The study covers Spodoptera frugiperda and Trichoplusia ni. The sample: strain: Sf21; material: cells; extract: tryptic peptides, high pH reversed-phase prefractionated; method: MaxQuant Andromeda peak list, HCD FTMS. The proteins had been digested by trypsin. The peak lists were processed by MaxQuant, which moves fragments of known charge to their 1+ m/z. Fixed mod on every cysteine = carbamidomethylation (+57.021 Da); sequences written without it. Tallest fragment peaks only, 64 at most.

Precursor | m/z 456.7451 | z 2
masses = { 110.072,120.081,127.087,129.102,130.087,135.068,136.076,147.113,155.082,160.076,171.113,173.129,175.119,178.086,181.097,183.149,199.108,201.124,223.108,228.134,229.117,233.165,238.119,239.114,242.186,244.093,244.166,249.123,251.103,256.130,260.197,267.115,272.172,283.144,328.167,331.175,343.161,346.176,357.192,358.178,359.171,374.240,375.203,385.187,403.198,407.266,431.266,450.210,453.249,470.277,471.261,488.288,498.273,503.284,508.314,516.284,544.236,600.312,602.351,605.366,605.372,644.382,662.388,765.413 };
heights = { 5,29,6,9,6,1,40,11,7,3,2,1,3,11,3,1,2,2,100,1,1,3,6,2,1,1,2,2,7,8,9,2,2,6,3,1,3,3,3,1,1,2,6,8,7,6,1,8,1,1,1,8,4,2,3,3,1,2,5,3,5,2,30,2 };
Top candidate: SYGPTFIK - 99%
Modifications: none | Formula: C44H65N9O12 | Cleavages seen: 6 of 7 | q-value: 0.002
Peak assignments: a2 (223.108), imm(Y) (136.076), y6 (662.388), imm(F) (120.081), y1 (147.113), y2 (260.197), y1-H2O (129.102), int(GPT) (256.130), b2 (251.103), int(GPTF) (403.198), int(GP) (155.082), y3 (407.266), y1-NH3 (130.087), int(GPT-H2O) (238.119), int(GP-CO) (127.087), y5 (605.366), int(PTF) (346.176), int(PT-H2O) (181.097), y4 (508.314), int(PTF-H2O) (328.167), int(PT) (199.108), int(PT-CO) (171.113), y6-H2O (644.382), int(TF) (249.123), y2-H2O (242.186)